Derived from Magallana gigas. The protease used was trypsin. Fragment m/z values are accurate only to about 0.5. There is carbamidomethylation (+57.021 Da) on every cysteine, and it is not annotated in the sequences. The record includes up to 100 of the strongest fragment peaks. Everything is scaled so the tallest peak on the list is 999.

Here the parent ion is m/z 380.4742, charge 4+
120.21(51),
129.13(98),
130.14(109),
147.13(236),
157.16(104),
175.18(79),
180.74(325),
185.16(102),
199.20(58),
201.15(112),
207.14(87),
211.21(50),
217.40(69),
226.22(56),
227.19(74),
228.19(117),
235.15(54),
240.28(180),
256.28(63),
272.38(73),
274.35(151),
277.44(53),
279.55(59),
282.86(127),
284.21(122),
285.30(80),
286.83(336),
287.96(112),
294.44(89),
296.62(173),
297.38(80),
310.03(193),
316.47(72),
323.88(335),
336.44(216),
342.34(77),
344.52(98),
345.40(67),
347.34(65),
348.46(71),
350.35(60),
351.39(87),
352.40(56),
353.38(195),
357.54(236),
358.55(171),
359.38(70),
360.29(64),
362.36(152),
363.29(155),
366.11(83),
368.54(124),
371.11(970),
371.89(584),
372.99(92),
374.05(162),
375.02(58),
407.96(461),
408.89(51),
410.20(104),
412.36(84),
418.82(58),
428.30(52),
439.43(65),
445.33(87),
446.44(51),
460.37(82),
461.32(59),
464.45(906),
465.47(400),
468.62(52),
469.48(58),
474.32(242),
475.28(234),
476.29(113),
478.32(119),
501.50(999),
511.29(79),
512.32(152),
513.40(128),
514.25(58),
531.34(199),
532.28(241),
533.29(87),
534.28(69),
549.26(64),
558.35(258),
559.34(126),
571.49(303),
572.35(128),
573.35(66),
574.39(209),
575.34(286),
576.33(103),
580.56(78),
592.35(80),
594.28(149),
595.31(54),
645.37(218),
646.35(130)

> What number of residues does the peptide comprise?
13 amino acid residues.

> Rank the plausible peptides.
QRPPILIEPDGKR [secure]

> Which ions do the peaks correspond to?
175.18 [y1]; 180.74 [y3²⁺]; 240.28 [b4²⁺]; 286.83 [y5²⁺]; 351.39 [y6²⁺]; 353.38 [b6²⁺]; 407.96 [y7²⁺]; 464.45 [y8²⁺]; 474.32 [b8²⁺]; 571.49 [b10-H2O²⁺]; 574.39 [b5-H2O]; 592.35 [b5]

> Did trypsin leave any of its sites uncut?
1 missed: after K12.

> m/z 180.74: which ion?
m/z 180.74 is y3²⁺: the last 3 residues (GKR), charge 2+.

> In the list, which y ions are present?
y1, y3, y5, y6, y7 and y8.